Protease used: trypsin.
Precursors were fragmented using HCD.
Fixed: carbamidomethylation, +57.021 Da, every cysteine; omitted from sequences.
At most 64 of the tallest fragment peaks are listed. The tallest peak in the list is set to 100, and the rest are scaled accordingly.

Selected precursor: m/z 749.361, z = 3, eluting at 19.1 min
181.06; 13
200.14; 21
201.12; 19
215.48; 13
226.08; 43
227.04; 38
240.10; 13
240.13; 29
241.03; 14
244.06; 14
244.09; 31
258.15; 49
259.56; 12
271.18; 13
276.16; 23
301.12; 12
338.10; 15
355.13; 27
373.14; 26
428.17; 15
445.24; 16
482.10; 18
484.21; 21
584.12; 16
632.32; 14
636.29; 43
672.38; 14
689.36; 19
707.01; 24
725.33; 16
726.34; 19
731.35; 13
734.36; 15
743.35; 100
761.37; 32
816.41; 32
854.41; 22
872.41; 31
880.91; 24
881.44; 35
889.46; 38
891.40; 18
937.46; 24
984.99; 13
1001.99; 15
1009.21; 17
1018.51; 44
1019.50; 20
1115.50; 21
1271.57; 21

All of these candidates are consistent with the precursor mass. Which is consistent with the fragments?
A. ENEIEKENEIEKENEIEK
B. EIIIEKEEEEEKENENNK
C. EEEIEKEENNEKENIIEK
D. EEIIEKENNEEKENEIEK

Final answer: A, ENEIEKENEIEKENEIEK.

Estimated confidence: 99%
Fragment matches:
y2	276.16
y5	632.32
y6	761.37
y7	889.46
y7++	445.24
y8	1018.51
y13++	816.41
y15++	937.46
y16++	1001.99
b2	244.09
b3	373.14
b6	743.35
b7	872.41
b9	1115.50
y2-H2O	258.15
b2-H2O	226.08
b3-H2O	355.13
b6-NH3	726.34
b12-H2O++	734.36